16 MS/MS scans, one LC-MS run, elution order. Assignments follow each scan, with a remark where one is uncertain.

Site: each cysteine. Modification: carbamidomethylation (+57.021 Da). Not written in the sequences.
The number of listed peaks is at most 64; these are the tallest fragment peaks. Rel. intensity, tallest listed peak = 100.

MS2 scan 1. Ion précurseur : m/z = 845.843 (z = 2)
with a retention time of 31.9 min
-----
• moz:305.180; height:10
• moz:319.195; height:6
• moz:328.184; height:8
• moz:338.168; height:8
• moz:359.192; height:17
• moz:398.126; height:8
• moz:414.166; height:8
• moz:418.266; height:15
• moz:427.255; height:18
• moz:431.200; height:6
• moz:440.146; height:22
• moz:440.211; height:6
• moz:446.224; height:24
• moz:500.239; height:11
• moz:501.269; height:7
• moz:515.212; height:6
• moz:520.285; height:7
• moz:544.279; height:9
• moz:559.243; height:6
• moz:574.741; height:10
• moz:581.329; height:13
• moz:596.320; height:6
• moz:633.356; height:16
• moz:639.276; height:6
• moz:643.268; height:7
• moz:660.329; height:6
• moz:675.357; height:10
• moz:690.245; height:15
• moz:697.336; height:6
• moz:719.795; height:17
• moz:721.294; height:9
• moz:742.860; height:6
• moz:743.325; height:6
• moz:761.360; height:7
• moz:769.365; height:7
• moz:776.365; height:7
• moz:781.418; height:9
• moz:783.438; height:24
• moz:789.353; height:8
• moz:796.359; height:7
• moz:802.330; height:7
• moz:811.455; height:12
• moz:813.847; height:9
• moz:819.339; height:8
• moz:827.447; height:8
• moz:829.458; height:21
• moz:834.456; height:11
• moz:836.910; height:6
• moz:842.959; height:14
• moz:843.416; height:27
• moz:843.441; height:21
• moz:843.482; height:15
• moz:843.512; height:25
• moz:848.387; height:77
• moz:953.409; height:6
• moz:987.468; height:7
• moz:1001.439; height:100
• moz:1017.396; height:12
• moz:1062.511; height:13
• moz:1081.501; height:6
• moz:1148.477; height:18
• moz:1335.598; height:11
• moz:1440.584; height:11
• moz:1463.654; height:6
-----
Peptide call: SYYEM[Oxidation]PDEDVSPDK (firm)
Peak identities: y3 (359.192), y4 (446.224), y7 (789.353), y9 (1001.439), y10 (1148.477), y10++ (574.741), y12 (1440.584), y13++ (802.330), b3 (414.166), b5 (690.245), parent-CH4SO++ (813.847), YEM[Oxidation] internal (440.146)

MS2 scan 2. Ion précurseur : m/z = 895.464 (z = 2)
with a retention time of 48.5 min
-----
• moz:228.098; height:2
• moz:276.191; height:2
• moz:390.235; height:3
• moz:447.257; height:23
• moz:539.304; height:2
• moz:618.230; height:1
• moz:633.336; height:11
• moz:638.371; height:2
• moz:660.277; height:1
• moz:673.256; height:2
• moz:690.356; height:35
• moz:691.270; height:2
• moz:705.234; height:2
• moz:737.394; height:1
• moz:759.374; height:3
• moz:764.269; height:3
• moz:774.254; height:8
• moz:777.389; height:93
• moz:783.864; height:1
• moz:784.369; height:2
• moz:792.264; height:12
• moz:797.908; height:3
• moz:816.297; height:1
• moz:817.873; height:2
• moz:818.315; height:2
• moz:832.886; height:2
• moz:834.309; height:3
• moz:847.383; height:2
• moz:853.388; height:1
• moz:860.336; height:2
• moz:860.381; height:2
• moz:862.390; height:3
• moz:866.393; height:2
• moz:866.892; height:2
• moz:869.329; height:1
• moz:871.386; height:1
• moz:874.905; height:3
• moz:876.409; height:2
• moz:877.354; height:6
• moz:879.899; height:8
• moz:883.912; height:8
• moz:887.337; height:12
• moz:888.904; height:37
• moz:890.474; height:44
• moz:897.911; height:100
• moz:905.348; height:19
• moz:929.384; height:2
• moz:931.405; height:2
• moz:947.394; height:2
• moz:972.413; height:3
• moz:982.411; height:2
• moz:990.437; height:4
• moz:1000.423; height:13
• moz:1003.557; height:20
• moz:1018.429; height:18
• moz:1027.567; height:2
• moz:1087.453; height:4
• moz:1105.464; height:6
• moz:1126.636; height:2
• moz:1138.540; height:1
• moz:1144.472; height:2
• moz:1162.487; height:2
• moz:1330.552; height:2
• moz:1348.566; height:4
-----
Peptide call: TASGPSYVEFLVQVHR (good)
Peak identities: y4 (539.304), y5 (638.371), y8 (1027.567), y9 (1126.636), y12++ (737.394)

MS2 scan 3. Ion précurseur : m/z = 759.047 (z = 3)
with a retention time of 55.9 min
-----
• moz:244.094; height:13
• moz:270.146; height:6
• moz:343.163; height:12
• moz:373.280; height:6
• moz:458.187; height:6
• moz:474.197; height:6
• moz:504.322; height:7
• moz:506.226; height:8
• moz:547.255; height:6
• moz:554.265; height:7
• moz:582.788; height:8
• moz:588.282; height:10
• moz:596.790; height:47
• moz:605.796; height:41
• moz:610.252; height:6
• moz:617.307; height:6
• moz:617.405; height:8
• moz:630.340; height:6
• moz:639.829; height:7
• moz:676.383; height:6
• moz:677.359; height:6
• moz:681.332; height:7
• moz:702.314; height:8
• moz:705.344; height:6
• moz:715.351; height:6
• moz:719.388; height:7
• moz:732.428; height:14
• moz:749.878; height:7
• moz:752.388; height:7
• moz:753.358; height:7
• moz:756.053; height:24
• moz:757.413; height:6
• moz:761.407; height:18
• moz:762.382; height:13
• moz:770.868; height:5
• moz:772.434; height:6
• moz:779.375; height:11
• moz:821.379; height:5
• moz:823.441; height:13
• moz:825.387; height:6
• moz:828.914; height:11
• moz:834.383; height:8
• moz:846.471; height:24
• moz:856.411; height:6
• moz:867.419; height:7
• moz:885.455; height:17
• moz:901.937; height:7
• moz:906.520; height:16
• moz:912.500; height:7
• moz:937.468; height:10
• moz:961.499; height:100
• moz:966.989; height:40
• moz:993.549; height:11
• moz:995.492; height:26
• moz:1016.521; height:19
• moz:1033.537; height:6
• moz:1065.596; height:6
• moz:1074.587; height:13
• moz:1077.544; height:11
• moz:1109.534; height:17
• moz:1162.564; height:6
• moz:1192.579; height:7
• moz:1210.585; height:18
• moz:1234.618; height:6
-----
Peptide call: DQVYLVQAESAFTDKEYLR (good)
Peak identities: y6 (823.441), y12++ (715.351), y13++ (779.375), y14++ (828.914), y15++ (885.455), y16++ (966.989), y17++ (1016.521), b2 (244.094), b3 (343.163), b4 (506.226), y13-NH3++ (770.868), parent-NH3+++ (753.358)

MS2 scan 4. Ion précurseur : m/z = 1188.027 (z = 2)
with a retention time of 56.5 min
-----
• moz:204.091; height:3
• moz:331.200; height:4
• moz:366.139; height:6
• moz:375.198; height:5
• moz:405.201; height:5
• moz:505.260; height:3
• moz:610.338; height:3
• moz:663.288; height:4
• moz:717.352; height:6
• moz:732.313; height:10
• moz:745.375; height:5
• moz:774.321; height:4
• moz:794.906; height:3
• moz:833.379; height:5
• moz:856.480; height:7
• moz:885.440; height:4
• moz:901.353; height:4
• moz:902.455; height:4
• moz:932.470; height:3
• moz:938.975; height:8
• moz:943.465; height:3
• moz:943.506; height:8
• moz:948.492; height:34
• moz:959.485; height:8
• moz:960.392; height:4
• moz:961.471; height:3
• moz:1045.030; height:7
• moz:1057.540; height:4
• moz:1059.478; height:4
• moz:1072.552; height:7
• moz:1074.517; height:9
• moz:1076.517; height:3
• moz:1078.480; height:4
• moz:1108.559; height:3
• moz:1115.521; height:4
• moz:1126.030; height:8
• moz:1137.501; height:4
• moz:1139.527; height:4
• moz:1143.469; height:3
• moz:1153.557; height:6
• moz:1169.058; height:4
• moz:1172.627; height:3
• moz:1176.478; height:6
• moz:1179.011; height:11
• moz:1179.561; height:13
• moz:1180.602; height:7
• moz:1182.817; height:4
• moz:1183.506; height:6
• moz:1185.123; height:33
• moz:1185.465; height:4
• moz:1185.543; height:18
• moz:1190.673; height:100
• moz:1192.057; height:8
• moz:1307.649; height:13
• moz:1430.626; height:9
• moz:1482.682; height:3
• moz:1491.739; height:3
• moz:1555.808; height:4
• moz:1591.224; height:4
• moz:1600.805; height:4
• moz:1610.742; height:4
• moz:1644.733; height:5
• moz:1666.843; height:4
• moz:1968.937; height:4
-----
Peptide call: SDQSSQVYDMQFELNEVEAR (tentative)
Peak identities: y3 (375.198), y6 (717.352), y8 (959.485), b7 (732.313), y18-NH3++ (1078.480), parent-H2O++ (1179.011)
Probably mixed in: ETESQQAGEDLLESPLLQEEK, charge 2, m/z 1187.07; its peaks: y7 (856.480), y8 (943.506), b9 (960.392), y9 (1072.552), b13 (1430.626), b18 (1968.937)

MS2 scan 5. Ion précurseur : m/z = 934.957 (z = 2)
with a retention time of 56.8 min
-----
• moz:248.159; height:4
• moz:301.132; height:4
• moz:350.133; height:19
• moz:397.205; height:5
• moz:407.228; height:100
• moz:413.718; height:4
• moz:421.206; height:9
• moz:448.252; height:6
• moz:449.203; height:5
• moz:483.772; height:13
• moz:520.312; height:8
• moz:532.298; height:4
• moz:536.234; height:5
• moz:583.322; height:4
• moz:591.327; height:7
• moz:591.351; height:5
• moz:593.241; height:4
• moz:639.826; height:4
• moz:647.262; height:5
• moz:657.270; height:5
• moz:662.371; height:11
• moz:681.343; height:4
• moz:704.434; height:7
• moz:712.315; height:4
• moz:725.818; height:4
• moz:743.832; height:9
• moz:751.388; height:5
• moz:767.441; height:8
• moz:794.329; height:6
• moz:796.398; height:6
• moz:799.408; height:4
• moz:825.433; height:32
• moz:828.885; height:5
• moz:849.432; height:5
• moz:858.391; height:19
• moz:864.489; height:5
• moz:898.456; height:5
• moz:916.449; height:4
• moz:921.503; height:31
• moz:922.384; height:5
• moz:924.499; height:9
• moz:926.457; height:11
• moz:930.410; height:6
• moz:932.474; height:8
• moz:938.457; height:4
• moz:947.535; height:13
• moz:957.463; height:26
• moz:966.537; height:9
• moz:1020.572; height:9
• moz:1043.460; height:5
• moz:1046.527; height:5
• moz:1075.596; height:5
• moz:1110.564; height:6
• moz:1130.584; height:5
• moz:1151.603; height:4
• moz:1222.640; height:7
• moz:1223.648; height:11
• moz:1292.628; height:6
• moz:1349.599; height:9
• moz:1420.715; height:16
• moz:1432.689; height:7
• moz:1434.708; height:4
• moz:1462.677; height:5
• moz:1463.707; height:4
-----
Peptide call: FSDVSEEQGWIAIPYK (firm)
Peak identities: y3 (407.228), y4 (520.312), y5 (591.351), y6 (704.434), y8 (947.535), y9 (1075.596), y12 (1420.715), b3 (350.133), b4 (449.203), b5 (536.234), b7 (794.329), b8 (922.384), b12 (1349.599), b13 (1462.677), y13-H2O++ (751.388), b6-H2O (647.262), a4 (421.206), parent-NH3++ (926.457)

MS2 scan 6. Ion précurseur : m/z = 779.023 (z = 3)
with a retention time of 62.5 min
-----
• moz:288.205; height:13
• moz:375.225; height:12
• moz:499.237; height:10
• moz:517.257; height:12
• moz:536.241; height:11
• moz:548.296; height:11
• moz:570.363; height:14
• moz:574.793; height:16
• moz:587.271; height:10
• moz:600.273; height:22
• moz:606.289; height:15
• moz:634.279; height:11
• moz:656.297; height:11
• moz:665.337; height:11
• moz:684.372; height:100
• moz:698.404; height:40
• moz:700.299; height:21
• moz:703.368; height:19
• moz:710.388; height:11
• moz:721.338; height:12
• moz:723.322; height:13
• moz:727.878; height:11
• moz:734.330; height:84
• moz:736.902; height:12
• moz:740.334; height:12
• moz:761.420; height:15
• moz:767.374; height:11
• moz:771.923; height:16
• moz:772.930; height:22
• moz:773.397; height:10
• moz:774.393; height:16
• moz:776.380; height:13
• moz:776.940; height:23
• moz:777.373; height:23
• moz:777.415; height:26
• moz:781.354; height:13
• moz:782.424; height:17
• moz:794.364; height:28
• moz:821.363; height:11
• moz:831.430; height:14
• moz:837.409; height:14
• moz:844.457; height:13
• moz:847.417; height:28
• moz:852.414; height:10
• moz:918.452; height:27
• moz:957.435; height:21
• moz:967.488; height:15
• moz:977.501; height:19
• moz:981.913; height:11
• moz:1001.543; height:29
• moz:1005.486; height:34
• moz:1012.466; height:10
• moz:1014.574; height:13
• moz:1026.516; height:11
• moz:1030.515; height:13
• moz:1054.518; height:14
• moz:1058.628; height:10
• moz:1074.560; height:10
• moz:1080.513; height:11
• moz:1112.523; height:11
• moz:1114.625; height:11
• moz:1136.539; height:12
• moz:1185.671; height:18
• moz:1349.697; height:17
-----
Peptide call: DHILEDAYNQMSALSEDDLR (firm)
Peak identities: y2 (288.205), y6 (734.330), y7 (847.417), y8 (918.452), y9 (1005.486), y10 (1136.539), b6 (723.322), b7 (794.364), b8 (957.435), b9++ (536.241), b10++ (600.273), b12-H2O++ (700.299)

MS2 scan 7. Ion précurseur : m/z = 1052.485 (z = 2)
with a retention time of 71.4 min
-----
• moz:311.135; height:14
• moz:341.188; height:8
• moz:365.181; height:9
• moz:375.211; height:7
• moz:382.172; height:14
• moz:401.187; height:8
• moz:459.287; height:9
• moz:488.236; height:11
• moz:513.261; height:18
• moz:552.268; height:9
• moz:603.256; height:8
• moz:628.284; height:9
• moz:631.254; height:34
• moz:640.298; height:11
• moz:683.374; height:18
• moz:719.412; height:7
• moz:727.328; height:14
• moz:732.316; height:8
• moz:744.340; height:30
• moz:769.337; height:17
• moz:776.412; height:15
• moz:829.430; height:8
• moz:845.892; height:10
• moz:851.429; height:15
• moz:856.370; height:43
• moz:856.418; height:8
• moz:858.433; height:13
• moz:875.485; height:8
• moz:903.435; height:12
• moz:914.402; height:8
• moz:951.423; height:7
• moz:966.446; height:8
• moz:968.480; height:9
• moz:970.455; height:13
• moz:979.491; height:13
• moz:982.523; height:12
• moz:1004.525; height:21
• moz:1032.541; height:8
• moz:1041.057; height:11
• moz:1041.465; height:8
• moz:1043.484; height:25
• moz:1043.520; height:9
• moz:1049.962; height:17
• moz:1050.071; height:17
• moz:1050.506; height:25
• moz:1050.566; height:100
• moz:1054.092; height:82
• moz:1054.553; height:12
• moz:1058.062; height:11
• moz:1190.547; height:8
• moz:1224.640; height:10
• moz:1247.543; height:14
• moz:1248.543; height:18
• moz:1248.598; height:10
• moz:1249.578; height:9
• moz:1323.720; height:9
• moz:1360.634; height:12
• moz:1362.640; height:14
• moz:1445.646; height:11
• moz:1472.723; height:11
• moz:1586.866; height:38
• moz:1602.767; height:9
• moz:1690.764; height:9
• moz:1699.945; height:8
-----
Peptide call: DIADSELLDYISESSTMSK (good)
Peak identities: y3 (365.181), y6 (640.298), y7 (769.337), y8 (856.370), y11 (1247.543), y12 (1360.634), y14 (1602.767), b6 (631.254), b7 (744.340), b11 (1248.598), a6 (603.256), parent-H2O++ (1043.484), y11 isotope (1248.543)

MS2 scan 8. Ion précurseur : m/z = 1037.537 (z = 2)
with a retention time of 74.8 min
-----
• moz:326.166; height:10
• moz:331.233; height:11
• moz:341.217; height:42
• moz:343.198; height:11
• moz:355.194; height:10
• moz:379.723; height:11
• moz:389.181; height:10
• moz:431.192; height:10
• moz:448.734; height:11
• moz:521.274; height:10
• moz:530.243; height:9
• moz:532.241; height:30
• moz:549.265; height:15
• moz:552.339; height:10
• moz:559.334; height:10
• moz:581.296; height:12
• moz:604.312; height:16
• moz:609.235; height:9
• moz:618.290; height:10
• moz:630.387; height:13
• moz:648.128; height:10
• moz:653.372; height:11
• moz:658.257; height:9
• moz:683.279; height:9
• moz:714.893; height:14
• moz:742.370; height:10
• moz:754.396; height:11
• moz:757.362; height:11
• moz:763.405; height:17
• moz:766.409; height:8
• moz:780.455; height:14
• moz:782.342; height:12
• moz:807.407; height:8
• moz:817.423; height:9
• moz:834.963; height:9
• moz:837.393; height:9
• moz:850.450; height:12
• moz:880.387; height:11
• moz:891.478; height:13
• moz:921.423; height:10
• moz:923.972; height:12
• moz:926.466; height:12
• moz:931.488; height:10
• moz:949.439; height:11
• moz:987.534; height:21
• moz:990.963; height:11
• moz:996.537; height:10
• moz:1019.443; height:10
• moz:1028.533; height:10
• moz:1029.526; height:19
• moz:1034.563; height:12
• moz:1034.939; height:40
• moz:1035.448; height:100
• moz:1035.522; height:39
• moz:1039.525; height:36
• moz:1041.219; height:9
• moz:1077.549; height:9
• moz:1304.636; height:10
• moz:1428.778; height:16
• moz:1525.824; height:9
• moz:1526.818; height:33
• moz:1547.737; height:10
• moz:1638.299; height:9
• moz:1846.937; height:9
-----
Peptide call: QVGYTPDYM[Oxidation]FLLQTILR (good)
Peak identities: y5 (630.387), y11 (1428.778), y11++ (714.893), y12 (1525.824), y12++ (763.405), y15 (1846.937), y15++ (923.972), b5 (549.265), y12-H2O++ (754.396), b4-NH3 (431.192), b5-NH3 (532.241), a5 (521.274), parent-H2O++ (1028.533)

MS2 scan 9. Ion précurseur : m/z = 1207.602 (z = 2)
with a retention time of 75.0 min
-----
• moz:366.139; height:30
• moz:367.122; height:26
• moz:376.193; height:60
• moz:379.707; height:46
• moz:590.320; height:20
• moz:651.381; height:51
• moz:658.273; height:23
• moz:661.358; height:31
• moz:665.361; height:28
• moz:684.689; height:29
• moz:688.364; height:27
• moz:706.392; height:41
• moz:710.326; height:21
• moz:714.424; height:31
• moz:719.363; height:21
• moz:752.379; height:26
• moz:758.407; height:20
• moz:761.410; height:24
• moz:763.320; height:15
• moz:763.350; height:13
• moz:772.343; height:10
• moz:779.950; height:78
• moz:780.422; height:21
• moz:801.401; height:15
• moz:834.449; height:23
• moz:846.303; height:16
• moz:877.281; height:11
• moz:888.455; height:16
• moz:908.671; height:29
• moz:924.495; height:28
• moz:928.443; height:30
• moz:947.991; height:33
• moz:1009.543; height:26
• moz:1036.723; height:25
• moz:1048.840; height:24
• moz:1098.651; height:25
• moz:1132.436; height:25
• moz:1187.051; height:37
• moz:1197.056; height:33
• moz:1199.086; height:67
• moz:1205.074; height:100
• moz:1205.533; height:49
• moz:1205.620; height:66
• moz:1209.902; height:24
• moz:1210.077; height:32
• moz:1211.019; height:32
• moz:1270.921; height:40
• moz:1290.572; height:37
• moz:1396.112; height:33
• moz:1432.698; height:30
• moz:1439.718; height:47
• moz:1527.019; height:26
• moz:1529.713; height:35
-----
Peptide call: GAPAQLIEAMNTLESSINGNLDR (tentative)
Peak identities: y8 (888.455), y13 (1432.698), b7 (651.381), b8 (780.422), b14 (1439.718), parent-NH3++ (1199.086)

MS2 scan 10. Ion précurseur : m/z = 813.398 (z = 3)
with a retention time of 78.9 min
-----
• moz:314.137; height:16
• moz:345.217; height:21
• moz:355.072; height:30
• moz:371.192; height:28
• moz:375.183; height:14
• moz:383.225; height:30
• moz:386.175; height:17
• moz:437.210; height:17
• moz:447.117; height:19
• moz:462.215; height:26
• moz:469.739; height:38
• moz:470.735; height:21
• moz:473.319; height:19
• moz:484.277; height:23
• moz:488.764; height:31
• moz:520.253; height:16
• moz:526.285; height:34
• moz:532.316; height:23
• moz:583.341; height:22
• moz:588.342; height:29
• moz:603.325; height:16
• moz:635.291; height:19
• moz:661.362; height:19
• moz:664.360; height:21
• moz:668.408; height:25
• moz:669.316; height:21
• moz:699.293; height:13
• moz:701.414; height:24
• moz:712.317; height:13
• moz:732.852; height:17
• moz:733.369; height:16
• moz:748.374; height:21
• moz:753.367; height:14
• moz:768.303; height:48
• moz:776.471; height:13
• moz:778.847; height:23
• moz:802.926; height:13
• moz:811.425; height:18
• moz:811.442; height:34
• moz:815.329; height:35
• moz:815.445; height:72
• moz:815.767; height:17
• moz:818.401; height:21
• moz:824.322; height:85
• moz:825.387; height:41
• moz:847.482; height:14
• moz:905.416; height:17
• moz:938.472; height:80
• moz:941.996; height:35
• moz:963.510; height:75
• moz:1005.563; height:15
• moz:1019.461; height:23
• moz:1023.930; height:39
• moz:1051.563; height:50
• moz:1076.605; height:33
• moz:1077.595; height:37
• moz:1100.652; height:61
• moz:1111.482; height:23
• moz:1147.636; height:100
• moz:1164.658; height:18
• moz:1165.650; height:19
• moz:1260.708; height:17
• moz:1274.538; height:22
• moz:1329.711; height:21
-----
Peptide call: HAMDLSGLLLLYSSLGDADGMMK (good)
Peak identities: y8 (824.322), y11 (1111.482), y12 (1274.538), b7 (712.317), b8 (825.387), b9 (938.472), b9++ (469.739), b10 (1051.563), b10++ (526.285), b11 (1164.658), b12++ (664.360)

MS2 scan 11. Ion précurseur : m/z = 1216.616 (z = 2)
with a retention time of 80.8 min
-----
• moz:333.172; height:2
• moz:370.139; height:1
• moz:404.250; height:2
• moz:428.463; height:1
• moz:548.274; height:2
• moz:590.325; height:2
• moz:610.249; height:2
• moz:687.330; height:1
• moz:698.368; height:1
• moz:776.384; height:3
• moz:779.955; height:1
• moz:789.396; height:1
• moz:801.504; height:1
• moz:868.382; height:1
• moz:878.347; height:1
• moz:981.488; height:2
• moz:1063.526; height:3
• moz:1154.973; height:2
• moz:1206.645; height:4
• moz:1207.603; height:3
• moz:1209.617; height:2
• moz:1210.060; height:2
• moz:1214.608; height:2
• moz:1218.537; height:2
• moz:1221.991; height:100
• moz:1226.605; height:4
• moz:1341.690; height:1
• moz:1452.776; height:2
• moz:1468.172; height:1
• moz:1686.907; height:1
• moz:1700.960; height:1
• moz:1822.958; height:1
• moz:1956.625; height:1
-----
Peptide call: YAM[Oxidation]DLSGLLLLYSSLGDAEGVTK (good)
Peak identities: y4 (404.250), y8 (776.384), y11 (1063.526), y12 (1226.605), y14 (1452.776), y18 (1822.958), b5 (610.249), b11 (1206.645), parent-H2O++ (1207.603)

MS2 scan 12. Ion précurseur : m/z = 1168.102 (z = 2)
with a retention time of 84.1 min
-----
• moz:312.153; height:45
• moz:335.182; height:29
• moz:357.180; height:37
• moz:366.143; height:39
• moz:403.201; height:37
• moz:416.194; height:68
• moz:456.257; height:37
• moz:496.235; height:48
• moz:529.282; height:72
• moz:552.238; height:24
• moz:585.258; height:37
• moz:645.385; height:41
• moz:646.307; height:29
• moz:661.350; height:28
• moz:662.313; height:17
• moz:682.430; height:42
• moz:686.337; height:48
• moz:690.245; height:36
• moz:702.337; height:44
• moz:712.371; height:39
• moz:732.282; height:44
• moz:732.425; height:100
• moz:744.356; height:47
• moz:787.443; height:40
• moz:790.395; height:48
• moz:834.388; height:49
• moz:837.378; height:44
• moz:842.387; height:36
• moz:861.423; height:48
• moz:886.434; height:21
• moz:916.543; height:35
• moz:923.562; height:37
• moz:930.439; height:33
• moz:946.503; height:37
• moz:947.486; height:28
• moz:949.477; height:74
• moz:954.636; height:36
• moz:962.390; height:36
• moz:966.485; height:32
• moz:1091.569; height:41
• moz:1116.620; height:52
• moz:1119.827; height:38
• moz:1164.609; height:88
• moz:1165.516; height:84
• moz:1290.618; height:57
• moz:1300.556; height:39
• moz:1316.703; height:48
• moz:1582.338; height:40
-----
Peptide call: GVEYLVEASAAEAEAISATLAAAK (good)
Peak identities: y7 (645.385), y8 (732.425), y10 (916.543), y12 (1116.620), y14 (1316.703), b6 (661.350), b7 (790.395), b8 (861.423), b13 (1290.618), b9-H2O (930.439)

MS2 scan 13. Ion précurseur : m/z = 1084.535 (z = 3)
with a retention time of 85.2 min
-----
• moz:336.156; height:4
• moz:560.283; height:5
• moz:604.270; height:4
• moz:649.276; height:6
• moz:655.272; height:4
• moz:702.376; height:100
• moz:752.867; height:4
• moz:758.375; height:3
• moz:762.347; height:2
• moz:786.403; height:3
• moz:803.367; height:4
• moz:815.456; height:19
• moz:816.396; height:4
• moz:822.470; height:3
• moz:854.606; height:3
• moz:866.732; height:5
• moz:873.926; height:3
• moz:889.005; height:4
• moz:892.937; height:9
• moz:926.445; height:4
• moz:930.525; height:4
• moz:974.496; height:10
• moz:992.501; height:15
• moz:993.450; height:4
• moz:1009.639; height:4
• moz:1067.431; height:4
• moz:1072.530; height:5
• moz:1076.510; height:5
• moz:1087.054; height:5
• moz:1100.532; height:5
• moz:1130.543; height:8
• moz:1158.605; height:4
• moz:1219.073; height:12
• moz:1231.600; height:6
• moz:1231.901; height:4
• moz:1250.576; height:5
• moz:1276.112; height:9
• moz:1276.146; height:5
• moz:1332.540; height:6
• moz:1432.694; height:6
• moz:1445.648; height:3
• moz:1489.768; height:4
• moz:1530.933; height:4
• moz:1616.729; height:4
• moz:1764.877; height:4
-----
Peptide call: TYASQASALVEESIWQSLEDDIIPSLNSGK (tentative)
Peak identities: y7 (702.376), y8 (815.456), y11 (1158.605), y20++ (1130.543), b3 (336.156), b10 (992.501), b12 (1250.576), b16 (1764.877), y16-NH3++ (892.937), b6-H2O (604.270), b8-H2O (762.347), b10-H2O (974.496), b14-H2O (1432.694)

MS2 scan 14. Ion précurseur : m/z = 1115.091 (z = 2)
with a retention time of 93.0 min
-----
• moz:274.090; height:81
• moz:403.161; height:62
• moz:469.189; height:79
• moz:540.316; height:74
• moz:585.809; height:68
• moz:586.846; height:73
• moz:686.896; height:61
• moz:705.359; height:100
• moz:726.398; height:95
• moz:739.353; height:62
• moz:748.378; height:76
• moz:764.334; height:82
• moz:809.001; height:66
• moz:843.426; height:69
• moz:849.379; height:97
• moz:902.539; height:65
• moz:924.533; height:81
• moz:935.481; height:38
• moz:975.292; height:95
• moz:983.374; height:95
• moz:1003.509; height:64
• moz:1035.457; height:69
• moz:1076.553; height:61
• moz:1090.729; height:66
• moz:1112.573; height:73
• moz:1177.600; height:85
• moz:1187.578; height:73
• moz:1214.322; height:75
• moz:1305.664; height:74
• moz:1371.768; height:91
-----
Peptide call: ALNIQWVVQMIEVADGLMAK (good)
Peak identities: y7 (705.359), y11 (1177.600), y12 (1305.664), b5 (540.316), b6 (726.398), b8 (924.533)

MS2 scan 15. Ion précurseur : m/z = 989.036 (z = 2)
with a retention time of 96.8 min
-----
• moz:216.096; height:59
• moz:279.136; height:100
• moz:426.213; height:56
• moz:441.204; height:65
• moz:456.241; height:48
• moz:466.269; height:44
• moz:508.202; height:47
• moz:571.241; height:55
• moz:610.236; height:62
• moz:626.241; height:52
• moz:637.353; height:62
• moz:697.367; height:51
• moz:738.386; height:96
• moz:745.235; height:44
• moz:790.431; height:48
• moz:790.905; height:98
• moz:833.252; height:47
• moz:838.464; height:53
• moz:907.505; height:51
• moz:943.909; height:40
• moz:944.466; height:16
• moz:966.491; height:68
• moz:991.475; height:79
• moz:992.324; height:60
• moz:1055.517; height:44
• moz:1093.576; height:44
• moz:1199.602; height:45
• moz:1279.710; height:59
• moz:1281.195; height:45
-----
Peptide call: GLEGVELLDTLVTYLWR (good)
Peak identities: y4 (637.353), y5 (738.386), y10 (1279.710), b5 (456.241)

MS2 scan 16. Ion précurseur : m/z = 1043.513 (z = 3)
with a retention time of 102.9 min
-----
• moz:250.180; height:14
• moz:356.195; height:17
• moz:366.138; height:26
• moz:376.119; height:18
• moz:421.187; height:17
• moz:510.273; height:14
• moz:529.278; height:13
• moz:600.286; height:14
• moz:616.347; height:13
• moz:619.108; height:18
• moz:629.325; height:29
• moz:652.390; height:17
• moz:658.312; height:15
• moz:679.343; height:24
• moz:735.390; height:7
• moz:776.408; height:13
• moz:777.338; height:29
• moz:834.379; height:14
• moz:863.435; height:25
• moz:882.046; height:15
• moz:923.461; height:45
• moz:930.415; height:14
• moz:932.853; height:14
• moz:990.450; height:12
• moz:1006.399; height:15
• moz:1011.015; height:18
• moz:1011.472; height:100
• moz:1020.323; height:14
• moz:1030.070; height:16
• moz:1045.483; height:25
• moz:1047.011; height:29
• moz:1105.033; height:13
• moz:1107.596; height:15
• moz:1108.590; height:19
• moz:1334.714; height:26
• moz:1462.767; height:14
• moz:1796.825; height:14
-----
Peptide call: IPEAYSSGSGEEQAFIQNLALFFTSFFK (tentative)
Peak identities: y5 (629.325), y6 (776.408), y7 (923.461), y9 (1107.596), y11 (1334.714), y12 (1462.767), y4-H2O (510.273), y9 isotope (1108.590)

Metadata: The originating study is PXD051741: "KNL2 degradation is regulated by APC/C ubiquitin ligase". Species of origin: Arabidopsis thaliana. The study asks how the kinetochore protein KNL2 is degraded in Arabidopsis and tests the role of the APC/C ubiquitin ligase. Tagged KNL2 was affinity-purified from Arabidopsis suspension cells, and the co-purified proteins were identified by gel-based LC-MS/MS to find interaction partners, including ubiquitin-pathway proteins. The sample: extract: IgG bead affinity purification, in-gel tryptic digest. Proteins were subjected to digestion with trypsin. Instrument | maXis.